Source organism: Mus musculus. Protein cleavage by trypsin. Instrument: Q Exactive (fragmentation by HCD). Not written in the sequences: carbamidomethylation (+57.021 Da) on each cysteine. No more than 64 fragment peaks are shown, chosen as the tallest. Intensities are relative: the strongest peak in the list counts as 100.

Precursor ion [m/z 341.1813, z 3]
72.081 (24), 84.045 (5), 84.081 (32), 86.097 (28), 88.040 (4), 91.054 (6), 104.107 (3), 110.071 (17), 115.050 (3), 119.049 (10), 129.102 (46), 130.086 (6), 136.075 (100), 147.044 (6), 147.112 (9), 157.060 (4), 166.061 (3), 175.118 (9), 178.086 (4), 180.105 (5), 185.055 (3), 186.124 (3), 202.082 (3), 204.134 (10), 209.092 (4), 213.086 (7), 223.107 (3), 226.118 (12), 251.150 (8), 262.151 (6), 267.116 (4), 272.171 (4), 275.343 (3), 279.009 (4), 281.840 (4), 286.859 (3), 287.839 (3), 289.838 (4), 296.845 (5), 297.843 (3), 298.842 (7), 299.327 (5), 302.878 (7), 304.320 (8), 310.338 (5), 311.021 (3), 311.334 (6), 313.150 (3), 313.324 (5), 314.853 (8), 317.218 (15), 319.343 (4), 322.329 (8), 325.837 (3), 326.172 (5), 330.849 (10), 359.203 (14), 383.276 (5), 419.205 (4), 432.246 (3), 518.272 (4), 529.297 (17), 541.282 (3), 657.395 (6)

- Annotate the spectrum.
  84.081  imm. K-NH3
86.097  imm. L/I
88.040  imm. D
129.102  y1-H2O+
130.086  y1-NH3+
136.075  imm. Y
147.112  y1+
186.124  y2-H2O+
204.134  y2+
223.107  a2+
317.218  y3+
326.172  internal PDL
432.246  y4+
529.297  y5+
657.395  y6+

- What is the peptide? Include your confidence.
  YSNKPDLGK
Reliability: 99%
Alternative assignments: none

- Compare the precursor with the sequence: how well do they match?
  m/z (calc) = 341.1819; error = -1.9 ppm.

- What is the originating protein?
  Collagen alpha-6(VI) chain (Col6a6, Q8C6K9), residues 492 to 500.

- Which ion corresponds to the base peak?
  m/z 136.075 is assigned as imm. Y, that is, the immonium ion of tyrosine.

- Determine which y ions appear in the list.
  y1, y2, y3, y4, y5 and y6.